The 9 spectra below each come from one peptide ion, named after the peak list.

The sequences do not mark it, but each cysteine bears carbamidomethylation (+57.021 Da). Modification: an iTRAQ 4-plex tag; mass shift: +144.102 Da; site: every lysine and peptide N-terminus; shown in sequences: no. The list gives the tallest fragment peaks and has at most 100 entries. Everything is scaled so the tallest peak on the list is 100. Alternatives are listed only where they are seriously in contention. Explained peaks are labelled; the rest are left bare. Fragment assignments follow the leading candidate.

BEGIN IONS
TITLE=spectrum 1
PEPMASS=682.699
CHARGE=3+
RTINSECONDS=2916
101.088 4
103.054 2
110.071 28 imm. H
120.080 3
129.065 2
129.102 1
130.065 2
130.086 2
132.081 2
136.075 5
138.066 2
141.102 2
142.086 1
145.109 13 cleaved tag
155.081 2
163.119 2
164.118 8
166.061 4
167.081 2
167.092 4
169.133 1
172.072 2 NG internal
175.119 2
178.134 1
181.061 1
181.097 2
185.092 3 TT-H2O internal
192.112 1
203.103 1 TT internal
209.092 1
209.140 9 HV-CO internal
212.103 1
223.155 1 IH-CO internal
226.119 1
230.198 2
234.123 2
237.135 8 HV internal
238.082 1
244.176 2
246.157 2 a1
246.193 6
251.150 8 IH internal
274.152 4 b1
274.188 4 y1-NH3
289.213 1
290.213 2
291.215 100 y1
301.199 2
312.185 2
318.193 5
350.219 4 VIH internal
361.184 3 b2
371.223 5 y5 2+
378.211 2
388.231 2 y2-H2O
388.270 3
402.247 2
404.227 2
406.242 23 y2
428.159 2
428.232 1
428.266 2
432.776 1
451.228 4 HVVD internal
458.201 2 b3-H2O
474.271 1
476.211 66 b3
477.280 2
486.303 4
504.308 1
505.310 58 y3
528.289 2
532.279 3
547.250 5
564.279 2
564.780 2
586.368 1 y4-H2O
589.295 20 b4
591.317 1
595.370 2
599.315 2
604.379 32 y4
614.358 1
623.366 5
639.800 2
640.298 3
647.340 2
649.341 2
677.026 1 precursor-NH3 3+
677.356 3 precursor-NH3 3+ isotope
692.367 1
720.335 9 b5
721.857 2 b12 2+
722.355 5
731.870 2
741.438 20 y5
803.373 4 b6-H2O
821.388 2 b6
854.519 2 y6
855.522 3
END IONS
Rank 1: ESDIMTTNGVIHVVDK, 0.99

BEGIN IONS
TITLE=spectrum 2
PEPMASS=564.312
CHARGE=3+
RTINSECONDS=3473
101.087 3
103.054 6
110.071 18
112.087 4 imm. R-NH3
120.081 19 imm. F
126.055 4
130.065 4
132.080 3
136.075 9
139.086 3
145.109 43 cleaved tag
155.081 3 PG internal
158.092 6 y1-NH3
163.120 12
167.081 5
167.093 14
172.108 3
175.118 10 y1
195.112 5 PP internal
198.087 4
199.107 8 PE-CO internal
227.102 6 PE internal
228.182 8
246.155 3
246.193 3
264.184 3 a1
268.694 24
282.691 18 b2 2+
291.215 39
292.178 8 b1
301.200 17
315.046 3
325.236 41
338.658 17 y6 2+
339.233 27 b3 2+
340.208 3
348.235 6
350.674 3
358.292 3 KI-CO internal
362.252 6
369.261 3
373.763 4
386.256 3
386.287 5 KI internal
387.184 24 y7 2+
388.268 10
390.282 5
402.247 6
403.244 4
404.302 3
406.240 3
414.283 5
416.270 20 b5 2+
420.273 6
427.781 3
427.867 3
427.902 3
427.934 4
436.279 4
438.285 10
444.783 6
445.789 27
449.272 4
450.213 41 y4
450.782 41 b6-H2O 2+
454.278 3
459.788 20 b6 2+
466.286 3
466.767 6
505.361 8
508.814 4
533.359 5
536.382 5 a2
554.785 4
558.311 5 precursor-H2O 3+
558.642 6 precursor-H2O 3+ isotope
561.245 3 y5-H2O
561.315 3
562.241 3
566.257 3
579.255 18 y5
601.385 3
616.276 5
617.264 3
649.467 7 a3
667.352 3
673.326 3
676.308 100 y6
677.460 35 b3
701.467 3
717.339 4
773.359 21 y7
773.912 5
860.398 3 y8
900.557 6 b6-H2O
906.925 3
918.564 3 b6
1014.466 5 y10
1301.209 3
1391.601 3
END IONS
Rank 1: FKIPGSPPESMGR, 0.99

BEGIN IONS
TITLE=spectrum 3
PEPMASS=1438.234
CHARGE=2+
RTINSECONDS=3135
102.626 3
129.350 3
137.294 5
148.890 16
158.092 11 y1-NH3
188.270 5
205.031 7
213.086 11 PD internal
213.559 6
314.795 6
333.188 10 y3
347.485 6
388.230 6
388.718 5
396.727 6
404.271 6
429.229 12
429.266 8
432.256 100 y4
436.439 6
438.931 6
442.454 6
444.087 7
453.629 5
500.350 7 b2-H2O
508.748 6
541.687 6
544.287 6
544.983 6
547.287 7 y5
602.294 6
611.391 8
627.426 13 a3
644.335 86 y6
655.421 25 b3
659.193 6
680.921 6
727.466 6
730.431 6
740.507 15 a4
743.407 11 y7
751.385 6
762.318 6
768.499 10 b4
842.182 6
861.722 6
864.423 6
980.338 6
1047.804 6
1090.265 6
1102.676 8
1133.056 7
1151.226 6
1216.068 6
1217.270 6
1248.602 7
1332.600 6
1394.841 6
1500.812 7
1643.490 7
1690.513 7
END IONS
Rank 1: KTHIQDNHDGTYTVAYVPDVTGR, 0.90

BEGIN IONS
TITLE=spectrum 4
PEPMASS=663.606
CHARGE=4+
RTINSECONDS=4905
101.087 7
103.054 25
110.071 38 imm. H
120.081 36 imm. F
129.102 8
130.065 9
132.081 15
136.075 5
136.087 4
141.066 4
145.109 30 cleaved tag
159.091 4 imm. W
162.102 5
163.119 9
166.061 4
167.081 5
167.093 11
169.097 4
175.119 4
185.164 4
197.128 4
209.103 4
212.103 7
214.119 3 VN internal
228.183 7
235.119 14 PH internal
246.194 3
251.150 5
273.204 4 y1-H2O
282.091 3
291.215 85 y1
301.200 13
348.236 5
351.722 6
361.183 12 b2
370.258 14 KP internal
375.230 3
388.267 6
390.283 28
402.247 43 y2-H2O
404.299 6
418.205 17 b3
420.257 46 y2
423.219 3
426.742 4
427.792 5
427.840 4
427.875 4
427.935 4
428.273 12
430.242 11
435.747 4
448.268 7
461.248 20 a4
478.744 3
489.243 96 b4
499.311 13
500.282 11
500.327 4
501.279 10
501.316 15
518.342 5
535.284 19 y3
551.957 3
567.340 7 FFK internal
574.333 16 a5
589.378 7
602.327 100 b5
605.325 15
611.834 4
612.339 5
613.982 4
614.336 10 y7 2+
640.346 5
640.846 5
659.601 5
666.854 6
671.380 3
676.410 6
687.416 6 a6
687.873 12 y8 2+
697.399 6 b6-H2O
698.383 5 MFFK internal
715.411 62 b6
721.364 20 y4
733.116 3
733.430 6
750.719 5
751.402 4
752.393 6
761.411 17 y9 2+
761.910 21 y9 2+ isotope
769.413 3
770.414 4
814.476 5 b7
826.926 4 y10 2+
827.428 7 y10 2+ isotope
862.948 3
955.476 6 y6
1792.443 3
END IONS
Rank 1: TDGALLVNAMFFKPHWDEK, 0.99

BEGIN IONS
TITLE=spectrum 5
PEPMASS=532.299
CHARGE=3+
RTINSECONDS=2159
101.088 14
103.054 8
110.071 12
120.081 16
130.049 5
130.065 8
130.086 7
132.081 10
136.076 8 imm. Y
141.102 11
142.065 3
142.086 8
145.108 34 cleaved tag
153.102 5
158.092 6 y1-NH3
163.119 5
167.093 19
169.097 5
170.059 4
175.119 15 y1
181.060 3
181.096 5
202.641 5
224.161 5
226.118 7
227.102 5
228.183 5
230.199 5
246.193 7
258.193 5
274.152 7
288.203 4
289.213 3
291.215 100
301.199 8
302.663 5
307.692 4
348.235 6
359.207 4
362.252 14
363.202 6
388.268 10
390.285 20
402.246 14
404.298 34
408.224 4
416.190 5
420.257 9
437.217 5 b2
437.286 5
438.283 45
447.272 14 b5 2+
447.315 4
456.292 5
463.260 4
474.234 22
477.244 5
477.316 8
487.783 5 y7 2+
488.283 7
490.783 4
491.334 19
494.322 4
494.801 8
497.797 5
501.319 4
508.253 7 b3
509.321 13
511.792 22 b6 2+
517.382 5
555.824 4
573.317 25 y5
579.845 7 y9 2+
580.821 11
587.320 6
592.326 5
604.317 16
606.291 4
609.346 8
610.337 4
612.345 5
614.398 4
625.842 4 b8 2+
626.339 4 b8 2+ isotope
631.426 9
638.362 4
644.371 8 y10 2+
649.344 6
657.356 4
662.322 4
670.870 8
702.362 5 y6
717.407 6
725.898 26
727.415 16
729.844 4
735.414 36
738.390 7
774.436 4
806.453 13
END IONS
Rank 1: YEALKEPMVAR, 0.90

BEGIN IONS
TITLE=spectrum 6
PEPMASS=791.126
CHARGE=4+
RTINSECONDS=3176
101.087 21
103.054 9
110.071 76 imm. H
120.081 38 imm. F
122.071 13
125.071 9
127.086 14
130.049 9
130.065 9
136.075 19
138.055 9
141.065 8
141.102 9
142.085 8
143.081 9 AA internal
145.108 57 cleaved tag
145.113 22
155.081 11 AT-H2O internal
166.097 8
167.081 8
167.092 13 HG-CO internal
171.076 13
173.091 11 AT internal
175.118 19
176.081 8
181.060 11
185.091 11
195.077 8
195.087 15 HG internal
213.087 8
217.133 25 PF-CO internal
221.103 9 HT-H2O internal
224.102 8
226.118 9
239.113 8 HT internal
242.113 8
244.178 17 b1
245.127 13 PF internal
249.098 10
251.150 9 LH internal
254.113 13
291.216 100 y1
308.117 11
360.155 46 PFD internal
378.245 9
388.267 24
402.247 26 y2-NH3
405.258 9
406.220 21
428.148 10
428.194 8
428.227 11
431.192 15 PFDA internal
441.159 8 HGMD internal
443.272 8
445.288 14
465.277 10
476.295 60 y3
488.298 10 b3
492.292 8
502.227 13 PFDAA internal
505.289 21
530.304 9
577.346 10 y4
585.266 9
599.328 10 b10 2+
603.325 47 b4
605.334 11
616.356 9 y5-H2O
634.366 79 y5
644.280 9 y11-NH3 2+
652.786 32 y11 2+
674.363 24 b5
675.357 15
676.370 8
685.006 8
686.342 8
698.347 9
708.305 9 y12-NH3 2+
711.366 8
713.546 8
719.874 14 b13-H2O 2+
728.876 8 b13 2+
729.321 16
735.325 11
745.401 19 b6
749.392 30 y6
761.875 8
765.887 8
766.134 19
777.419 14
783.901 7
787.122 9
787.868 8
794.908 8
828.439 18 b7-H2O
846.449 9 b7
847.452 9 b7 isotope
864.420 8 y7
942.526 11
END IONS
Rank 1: VPFDAATLHTSTAMAAQHGMDDDGTGQK, 0.99

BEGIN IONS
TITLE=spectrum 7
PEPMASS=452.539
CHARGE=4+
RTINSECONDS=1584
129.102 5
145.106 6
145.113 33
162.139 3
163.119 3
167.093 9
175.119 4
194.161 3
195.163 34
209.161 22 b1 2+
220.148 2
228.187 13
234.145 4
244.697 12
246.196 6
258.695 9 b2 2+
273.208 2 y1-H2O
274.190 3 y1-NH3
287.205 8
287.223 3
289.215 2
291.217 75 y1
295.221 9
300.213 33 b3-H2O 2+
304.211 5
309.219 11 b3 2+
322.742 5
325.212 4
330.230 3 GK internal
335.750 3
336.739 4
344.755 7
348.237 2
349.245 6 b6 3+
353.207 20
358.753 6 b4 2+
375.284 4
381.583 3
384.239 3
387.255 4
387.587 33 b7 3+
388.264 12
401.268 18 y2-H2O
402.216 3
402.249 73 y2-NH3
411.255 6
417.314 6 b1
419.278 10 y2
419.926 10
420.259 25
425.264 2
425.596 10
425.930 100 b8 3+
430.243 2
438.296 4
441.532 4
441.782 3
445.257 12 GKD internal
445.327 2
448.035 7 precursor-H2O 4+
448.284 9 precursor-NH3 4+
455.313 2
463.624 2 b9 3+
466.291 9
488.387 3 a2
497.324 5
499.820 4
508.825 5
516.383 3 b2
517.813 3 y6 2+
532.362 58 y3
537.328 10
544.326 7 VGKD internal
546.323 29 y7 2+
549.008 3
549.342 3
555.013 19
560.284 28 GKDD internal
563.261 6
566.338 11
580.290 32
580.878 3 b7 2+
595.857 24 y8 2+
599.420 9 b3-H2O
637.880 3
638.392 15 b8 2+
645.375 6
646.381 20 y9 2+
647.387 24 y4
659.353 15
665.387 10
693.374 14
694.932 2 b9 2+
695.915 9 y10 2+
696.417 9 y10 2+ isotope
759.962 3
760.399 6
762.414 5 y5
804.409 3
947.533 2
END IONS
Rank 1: KVTVGKDDIQK, 0.90

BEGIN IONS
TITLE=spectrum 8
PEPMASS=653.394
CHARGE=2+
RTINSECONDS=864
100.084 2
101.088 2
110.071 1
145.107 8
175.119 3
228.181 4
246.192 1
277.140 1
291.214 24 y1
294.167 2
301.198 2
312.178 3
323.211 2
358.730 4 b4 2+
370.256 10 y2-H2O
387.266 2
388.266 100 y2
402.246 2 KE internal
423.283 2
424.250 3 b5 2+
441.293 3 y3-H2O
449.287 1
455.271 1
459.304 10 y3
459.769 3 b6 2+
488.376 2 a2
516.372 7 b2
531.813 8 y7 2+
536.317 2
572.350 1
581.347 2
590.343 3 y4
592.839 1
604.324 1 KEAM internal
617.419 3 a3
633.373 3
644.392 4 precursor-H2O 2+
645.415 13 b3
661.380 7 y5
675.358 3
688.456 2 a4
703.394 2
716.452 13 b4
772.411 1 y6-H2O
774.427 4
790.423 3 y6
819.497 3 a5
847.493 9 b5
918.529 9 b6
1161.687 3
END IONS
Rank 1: VKEAMAPK, 0.90

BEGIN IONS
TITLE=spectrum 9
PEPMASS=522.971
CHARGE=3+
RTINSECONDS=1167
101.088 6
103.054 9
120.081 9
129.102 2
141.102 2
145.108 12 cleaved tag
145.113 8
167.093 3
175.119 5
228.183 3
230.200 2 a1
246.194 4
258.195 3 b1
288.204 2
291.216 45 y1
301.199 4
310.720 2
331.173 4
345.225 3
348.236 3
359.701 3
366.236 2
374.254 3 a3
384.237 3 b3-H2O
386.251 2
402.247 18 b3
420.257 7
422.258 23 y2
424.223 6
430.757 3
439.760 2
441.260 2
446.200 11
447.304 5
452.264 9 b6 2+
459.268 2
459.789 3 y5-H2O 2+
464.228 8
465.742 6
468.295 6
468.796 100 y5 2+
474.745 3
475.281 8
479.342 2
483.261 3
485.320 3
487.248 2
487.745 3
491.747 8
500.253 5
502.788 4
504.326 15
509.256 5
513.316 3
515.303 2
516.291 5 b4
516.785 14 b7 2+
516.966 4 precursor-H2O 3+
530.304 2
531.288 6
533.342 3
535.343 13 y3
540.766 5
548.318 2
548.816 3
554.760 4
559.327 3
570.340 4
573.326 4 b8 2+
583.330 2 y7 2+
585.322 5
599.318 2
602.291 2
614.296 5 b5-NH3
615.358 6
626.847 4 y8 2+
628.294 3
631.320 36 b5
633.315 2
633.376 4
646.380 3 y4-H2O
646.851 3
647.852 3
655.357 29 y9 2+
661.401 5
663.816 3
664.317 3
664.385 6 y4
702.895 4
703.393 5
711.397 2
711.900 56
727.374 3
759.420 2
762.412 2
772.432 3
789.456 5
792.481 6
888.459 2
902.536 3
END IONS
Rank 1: LGSNDKEIMK, 0.99

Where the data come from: Sampled organism(s): Homo sapiens. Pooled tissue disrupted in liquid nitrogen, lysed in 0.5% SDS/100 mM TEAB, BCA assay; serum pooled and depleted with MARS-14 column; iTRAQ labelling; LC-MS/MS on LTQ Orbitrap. The sample: material: brain vessel tissue; groups in itraq mix: control and three intracranial aneurysm subgroups (pooled). The peptides result from digestion with trypsin. Recorded with HCD fragmentation (instrument: LTQ Orbitrap).